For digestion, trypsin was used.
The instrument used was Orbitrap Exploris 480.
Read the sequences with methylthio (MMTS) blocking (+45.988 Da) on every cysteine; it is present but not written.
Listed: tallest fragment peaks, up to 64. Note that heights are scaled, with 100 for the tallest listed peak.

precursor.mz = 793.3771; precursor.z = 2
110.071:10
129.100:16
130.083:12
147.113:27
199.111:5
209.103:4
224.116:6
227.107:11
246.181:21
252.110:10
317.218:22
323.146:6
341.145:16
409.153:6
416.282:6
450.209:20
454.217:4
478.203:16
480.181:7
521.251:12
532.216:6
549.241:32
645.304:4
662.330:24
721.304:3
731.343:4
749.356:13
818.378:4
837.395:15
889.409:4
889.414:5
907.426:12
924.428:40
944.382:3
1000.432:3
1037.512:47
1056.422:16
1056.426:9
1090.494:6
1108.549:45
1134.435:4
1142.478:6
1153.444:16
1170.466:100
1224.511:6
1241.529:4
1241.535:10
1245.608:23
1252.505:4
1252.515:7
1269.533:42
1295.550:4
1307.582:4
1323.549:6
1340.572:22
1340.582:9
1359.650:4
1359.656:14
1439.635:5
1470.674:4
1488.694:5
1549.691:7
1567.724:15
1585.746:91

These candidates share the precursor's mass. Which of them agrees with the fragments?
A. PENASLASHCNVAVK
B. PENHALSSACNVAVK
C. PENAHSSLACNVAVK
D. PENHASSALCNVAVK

B, peptide PENHALSSACNVAVK. The matched b and y ions number 15 for A, 23 for B, 17 for C and 19 for D.

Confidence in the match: secure, 99%
Fragment matches:
* 110.071 = immonium H
* 147.113 = y1
* 209.103 = internal HA
* 224.116 = internal NH-CO
* 246.181 = y2
* 252.110 = internal NH
* 317.218 = y3
* 323.146 = internal NHA
* 341.145 = b3
* 416.282 = y4
* 450.209 = a4
* 454.217 = b9 2+
* 478.203 = b4
* 532.216 = b5-NH3
* 549.241 = b5
* 645.304 = b6-NH3
* 662.330 = b6
* 731.343 = b7-H2O
* 749.356 = b7
* 818.378 = b8-H2O
* 837.395 = y8
* 889.414 = b9-H2O
* 907.426 = b9
* 924.428 = y9
* 1037.512 = y10
* 1056.422 = b10
* 1108.549 = y11
* 1142.478 = a11
* 1153.444 = b11-NH3
* 1170.466 = b11
* 1241.535 = a12
* 1245.608 = y12
* 1252.505 = b12-NH3
* 1269.533 = b12
* 1323.549 = b13-NH3
* 1340.572 = b13
* 1359.650 = y13
* 1439.635 = b14
* 1470.674 = y14-H2O
* 1488.694 = y14
* 1585.746 = precursor